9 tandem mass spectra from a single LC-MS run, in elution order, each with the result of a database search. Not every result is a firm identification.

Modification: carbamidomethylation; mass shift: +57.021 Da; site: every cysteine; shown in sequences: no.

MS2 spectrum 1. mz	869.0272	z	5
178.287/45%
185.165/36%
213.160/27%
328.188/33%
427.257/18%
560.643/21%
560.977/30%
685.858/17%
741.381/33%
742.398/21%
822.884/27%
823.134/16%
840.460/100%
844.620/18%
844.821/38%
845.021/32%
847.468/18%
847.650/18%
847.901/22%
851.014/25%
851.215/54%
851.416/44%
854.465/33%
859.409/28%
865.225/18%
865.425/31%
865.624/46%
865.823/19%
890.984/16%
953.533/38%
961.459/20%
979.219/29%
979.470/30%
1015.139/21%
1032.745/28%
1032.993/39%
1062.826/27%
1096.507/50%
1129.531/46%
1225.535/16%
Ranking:
- LVDVAQDLVVTEDDCGTHEGIM(ox)M(ox)TPVIEGGDVKEPLRDR (0.90)
Source protein: DNA-directed RNA polymerase subunit beta' (rpoC, P0A8T8); Order taken from the database: L1-V2, A5-D7, V10-M23, P25-V26, E28-R39
What each peak is:
* 685.858 = y12 2+
* 742.398 = y13 2+ +I
* 840.460 = y15 2+ +PV
* 560.643 = y15 3+
* 890.984 = y16 2+ +T
* 213.160 = b2 +LV
* 328.188 = b3 +D
* 427.257 = b4 +V
* 741.381 = b7 +AQD
* 854.465 = b8 +L
* 953.533 = b9 +V
* 185.165 = a2
* 865.425 = prec-H2O 5+
* 865.624 = prec-NH3 5+
* 560.977 = y15 3+ iso1
* 865.823 = prec-NH3 5+ iso1

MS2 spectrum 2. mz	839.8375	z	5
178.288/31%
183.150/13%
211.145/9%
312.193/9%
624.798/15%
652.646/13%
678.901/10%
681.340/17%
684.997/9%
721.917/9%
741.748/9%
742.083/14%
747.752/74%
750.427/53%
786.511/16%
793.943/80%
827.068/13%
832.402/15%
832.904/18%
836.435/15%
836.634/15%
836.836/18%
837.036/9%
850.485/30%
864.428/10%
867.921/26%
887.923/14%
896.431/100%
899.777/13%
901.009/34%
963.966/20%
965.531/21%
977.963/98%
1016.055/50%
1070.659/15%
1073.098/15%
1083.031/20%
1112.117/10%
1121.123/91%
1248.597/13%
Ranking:
- ISEETHHALTELSTNAGYPITETLSGSGDLGQVLVDAIKK (0.90)
Source protein: Universal stress protein A (uspA, P0AED2); Order taken from the database: I1-E11, S13-N15, P19-I20, S27-L30, G31-V33, L34-K40
What each peak is:
* 786.511 = y7
* 1070.659 = y10 +GQV
* 721.917 = y14 2+
* 750.427 = y15 2+ +G
* 793.943 = y16 2+ +S
* 850.485 = y17 2+ +L
* 901.009 = y18 2+ +T
* 965.531 = y19 2+ +E
* 1016.055 = y20 2+ +T
* 1121.123 = y22 2+ +PI
* 747.752 = y22 3+
* 1248.597 = b11
* 624.798 = b11 2+
* 681.340 = b12 2+ +L
* 832.402 = b15 2+ +STN
* 867.921 = b16 2+ +A
* 896.431 = b17 2+ +G
* 977.963 = b18 2+ +Y
* 1083.031 = b20 2+ +PI
* 1112.117 = y22-H2O 2+
* 887.923 = b17-NH3 2+
* 836.435 = prec-NH3 5+
* 183.150 = int(PI-CO)
* 211.145 = int(PI)
* 312.193 = int(PIT)
* 832.904 = b15 2+ iso1
* 836.634 = prec-NH3 5+ iso1
* 836.836 = prec-NH3 5+ iso2
* 837.036 = prec-NH3 5+ iso3

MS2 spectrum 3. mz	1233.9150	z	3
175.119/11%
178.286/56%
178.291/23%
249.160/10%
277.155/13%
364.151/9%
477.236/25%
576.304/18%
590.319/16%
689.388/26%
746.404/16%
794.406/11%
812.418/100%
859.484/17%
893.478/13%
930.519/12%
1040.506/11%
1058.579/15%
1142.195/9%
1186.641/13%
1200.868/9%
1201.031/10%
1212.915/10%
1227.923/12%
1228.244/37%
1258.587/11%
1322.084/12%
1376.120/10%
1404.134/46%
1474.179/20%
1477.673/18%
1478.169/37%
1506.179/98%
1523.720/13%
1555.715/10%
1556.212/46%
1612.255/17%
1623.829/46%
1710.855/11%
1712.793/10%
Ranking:
- IYAELVGFGM(ox)SSDAYHMTSPPENGAGAALAMANALR (0.85)
Source protein: 3-oxoacyl-[acyl-carrier-protein] synthase 2 (fabF, P0AAI7); Order taken from the database: I1-Y2, A3-E4, G9-S11, S12-Y15, H16-T18, P20-N23, G24-A25, G26-A27, A30-L35
What each peak is:
* 175.119 = y1 +R
* 859.484 = y8
* 930.519 = y9 +A
* 1058.579 = y11 +GA
* 1186.641 = y13 +GA
* 1623.829 = y17
* 812.418 = y17 2+
* 1710.855 = y18 +S
* 1040.506 = y21 2+ +HMT
* 1258.587 = y25 2+
* 1404.134 = y28 2+ +GM(ox)S
* 1506.179 = y30 2+ +GF
* 1555.715 = y31 2+ +V
* 1612.255 = y32 2+ +L
* 277.155 = b2 +IY
* 477.236 = b4 +AE
* 590.319 = b5 +L
* 689.388 = b6 +V
* 746.404 = b7 +G
* 893.478 = b8 +F
* 1477.673 = b29 2+
* 1474.179 = y30-CH4SO 2+
* 1523.720 = y31-CH4SO 2+
* 249.160 = a2
* 1228.244 = prec-NH3 3+
* 364.151 = int(YAE)
* 1478.169 = b29 2+ iso1

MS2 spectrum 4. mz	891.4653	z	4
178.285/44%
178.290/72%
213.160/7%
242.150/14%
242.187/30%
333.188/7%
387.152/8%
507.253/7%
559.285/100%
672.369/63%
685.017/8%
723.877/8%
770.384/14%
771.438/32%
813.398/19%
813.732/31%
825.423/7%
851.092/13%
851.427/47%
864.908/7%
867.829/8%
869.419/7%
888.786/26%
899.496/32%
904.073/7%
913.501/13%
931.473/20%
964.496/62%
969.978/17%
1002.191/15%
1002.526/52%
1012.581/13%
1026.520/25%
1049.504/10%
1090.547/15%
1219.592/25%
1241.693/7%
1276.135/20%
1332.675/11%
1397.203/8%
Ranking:
- M(ox)KEPPDTVVLGCTHFPLLQEELLQVLPEGTR (0.90)
Source protein: Glutamate racemase (murI, P63633); Order taken from the database: M1-V9, L10-F15, P16-L17, P27-E28, G29-R31
What each peak is:
* 333.188 = y3 +GTR
* 559.285 = y5 +PE
* 672.369 = y6 +L
* 771.438 = y7 +V
* 899.496 = y8 +Q
* 1012.581 = y9 +L
* 507.253 = b9 2+
* 864.908 = b15 2+
* 969.978 = b17 2+ +PL
* 1026.520 = b18 2+ +L
* 1090.547 = b19 2+ +Q
* 770.384 = b20 3+ +E
* 1219.592 = b21 2+ +E
* 813.398 = b21 3+
* 1276.135 = b22 2+ +L
* 851.092 = b22 3+
* 1332.675 = b23 2+ +L
* 888.786 = b23 3+
* 931.473 = b24 3+ +Q
* 964.496 = b25 3+ +V
* 1002.191 = b26 3+ +L
* 213.160 = int(VL)
* 242.150 = int(LQ)
* 387.152 = int(QEE)
* 813.732 = b21 3+ iso1
* 1002.526 = b26 3+ iso1

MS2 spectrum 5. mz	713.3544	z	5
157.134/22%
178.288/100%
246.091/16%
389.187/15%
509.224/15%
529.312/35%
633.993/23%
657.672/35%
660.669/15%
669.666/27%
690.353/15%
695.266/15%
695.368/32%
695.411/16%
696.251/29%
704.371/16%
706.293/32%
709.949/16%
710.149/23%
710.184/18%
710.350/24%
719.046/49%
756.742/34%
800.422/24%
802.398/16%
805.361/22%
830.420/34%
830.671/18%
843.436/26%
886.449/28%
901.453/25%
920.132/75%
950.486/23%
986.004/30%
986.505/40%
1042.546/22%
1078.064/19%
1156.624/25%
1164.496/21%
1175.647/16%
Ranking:
- MNLEM(ox)AVTEEMLAIAVETKPHFCCLVPEKR (0.80)
- M(ox)NLEMAVTEEMLAIAVETKPHFCCLVPEKR (0.10)
The peaks do not settle the modification site.
Source protein: Pyridoxine 5'-phosphate synthase (pdxJ, P0A795)
What each peak is under the best match:
* 529.312 = y4
* 950.486 = y15 2+
* 633.993 = y15 3+
* 986.004 = y16 2+ +A
* 657.672 = y16 3+
* 1042.546 = y17 2+ +I
* 695.368 = y17 3+
* 1078.064 = y18 2+ +A
* 719.046 = y18 3+
* 756.742 = y19 3+ +L
* 800.422 = y20 3+ +M
* 843.436 = y21 3+ +E
* 886.449 = y22 3+ +E
* 920.132 = y23 3+ +T
* 246.091 = b2 +MN
* 706.293 = b6
* 805.361 = b7 +V
* 1164.496 = b10 +TEE
* 709.949 = prec-NH3 5+
* 710.149 = prec-NH3 5+ iso1
* 710.350 = prec-NH3 5+ iso2
* 986.505 = y16 2+ iso1

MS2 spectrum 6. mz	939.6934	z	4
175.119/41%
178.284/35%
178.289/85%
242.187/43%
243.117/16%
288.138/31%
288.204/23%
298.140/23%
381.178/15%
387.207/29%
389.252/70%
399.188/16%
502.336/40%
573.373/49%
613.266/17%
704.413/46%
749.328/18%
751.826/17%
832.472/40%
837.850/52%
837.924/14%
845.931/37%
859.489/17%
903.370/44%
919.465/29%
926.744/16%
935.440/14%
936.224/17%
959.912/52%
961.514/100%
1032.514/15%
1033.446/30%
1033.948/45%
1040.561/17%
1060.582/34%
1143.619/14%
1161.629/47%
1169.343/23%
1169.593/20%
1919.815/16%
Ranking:
- GVMVLDDEDRENEGDMIFPAETMTVEQMALTIR (0.99)
Source protein: 3,4-dihydroxy-2-butanone 4-phosphate synthase (ribB, P0A7J1); Order taken from the database: G1-M3, L5-E13, G14-D15, P19-M23
What each peak is:
* 175.119 = y1 +R
* 288.204 = y2 +I
* 389.252 = y3 +T
* 502.336 = y4 +L
* 573.373 = y5 +A
* 704.413 = y6 +M
* 832.472 = y7 +Q
* 961.514 = y8 +E
* 1060.582 = y9 +V
* 1161.629 = y10 +T
* 845.931 = y15 2+
* 919.465 = y16 2+ +F
* 288.138 = b3 +GVM
* 387.207 = b4 +V
* 751.826 = b13 2+
* 837.850 = b15 2+ +GD
* 903.370 = b16 2+ +M
* 959.912 = b17 2+ +I
* 1033.446 = b18 2+ +F
* 1143.619 = y10-H2O
* 1032.514 = y18-H2O 2+
* 935.440 = prec-NH3 4+
* 298.140 = int(PAE)
* 399.188 = int(PAET)
* 1033.948 = b18 2+ iso1

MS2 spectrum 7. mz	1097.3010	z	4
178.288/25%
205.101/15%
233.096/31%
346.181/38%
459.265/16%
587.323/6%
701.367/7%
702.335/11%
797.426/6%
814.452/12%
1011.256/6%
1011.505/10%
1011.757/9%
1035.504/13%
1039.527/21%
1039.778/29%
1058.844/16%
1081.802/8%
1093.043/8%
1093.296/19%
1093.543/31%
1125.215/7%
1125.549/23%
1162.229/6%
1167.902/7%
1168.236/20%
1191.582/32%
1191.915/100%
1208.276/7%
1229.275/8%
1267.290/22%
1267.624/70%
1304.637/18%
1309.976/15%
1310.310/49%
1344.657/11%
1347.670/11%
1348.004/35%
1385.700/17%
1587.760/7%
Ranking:
- TMLLQNIAQSIAYNHPDCVLM(ox)VLLIDERPEEVTEMQR (0.85)
- TMLLQNIAQSIAYNHPDCVLMVLLIDERPEEVTEM(ox)QR (0.05)
The peaks do not settle the modification site.
Source protein: Transcription termination factor Rho (rho, P0AG32); Order taken from the database: T1-M2, S10-H15, P16-D26, E27-R37
What each peak is under the best match:
* 702.335 = y11 2+
* 1344.657 = y22 2+
* 1125.215 = y28 3+
* 1167.902 = y29 3+ +Q
* 1191.582 = y30 3+ +A
* 1229.275 = y31 3+ +I
* 1267.290 = y32 3+ +N
* 1309.976 = y33 3+ +Q
* 1347.670 = y34 3+ +L
* 233.096 = b2 +TM
* 346.181 = b3 +L
* 459.265 = b4 +L
* 587.323 = b5 +Q
* 701.367 = b6 +N
* 814.452 = b7 +I
* 797.426 = b7-NH3
* 205.101 = a2
* 1093.043 = prec-NH3 4+
* 1093.296 = prec-NH3 4+ iso1
* 1093.543 = prec-NH3 4+ iso2
* 1125.549 = y28 3+ iso1
* 1168.236 = y29 3+ iso1
* 1191.915 = y30 3+ iso1
* 1267.624 = y32 3+ iso1
* 1310.310 = y33 3+ iso1
* 1348.004 = y34 3+ iso1

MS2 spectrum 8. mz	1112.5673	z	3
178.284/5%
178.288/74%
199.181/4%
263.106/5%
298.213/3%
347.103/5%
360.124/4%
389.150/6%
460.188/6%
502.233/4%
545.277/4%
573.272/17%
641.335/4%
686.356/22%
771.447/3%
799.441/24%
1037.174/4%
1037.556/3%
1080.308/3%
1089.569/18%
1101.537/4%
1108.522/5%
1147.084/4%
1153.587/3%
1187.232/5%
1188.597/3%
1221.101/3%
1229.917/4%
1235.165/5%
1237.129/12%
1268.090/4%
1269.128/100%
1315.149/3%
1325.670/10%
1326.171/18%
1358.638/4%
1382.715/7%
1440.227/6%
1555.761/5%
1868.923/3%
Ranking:
- IIACDLLPM(ox)DPIVGVDFLQGDFRDELVMK (0.90)
Source protein: Ribosomal RNA large subunit methyltransferase E (rlmE, P0C0R8); Order taken from the database: C4-D5, P8-M9, P11-V13, G14-D21, F22-K29
What each peak is:
* 1037.556 = y8
* 1868.923 = y16
* 1089.569 = y19 2+ +PIV
* 1147.084 = y20 2+ +D
* 1269.128 = y22 2+ +PM(ox)
* 1325.670 = y23 2+ +L
* 1037.174 = y27 3+
* 298.213 = b3 +IIA
* 573.272 = b5 +CD
* 686.356 = b6 +L
* 799.441 = b7 +L
* 1237.129 = y22-CH4SO 2+
* 199.181 = a2
* 545.277 = a5
* 771.447 = a7
* 347.103 = int(ACD)
* 360.124 = int(PM(ox)D)
* 389.150 = int(CDL)
* 460.188 = int(IACD)
* 502.233 = int(CDLL)
* 1326.171 = y23 2+ iso1

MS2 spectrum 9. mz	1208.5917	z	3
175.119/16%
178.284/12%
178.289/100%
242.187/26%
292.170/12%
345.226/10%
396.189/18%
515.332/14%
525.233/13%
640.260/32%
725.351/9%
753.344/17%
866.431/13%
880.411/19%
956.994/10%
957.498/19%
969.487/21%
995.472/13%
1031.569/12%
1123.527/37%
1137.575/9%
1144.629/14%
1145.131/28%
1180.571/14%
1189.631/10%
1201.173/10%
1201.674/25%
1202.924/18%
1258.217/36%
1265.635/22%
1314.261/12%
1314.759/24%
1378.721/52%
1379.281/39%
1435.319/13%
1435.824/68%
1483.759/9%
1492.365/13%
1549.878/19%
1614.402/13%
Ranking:
- TPGAIMLGGGNPAQIPEMQDYFQTLLTDMLESGK (0.60)
What each peak is:
* 880.411 = y8
* 1123.527 = y19 2+
* 969.487 = b11
* 1137.575 = b13 +PA
* 1265.635 = b14 +Q
* 1378.721 = b15 +I
* 1202.924 = prec-NH3 3+

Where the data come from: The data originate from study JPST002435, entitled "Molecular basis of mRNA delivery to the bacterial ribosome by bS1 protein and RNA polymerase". organism=Escherichia coli. Sample conditions: fraction: peptide SEC fraction 5. Digestion was done with trypsin. Acquisition details: instrument Orbitrap Fusion Lumos, fragmentation HCD.